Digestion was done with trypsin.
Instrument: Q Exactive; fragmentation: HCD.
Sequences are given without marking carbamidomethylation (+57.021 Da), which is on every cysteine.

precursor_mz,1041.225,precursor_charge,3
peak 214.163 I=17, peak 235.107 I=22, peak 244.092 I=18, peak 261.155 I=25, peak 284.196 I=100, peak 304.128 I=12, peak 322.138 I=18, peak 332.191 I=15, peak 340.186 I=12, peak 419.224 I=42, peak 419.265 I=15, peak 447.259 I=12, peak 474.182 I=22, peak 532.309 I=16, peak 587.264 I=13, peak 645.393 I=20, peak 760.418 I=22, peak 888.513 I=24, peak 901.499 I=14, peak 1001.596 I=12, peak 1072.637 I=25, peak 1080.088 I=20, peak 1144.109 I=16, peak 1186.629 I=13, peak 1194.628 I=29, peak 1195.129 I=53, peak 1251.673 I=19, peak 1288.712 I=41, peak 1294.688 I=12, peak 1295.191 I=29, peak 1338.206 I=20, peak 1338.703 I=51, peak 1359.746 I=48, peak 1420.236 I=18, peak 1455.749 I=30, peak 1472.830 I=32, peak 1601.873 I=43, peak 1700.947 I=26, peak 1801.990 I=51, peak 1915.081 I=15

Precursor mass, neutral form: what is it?
In daltons, 3120.653, from (m/z − 1.00728) × 3.

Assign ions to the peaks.
284.196 b3, 1195.129 y22^2+ iso1, 1338.703 y25^2+ iso1, 1801.990 y17, 1359.746 y13, 1601.873 y15, 419.224 y4, 1288.712 y12, 1472.830 y14, 1295.191 y24^2+ iso1, 1194.628 y22^2+, 1700.947 y16, 261.155 y2, 1072.637 y10, 888.513 y8, 760.418 y7, 474.182 int(TENE), 235.107 int(AY), 645.393 y6, 1338.206 y25^2+, 322.138 int(AYS), 244.092 int(EN), 532.309 y5, 1144.109 y21^2+, 419.265 a4, 1915.081 y18, 332.191 y3, 901.499 y17^2+, 1294.688 y24^2+, 304.128 int(AYS-H2O), 1001.596 y9, 447.259 b4

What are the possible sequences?
VIAYSSLTENEITVELASEALKDILSANK
Estimated confidence: 0.99